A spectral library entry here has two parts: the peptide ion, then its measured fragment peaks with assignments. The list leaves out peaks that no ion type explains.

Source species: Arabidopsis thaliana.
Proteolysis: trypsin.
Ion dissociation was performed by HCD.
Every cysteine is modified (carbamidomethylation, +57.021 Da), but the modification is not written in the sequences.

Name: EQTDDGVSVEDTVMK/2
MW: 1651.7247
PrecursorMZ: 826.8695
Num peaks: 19
147.112 260 y1
240.097 915 b2-H2O
244.127 193 int GVS
258.108 351 b2
278.153 494 y2
341.145 418 b3-H2O
359.158 145 b3
478.272 333 y4
593.295 311 y5
722.335 425 y6
821.411 236 y7
891.415 175 y8-NH3
908.436 999 y8
1007.491 244 y9
1064.522 429 y10
1162.548 200 y11-NH3
1179.559 623 y11
1294.586 300 y12
1395.615 387 y13
Conf.: 99%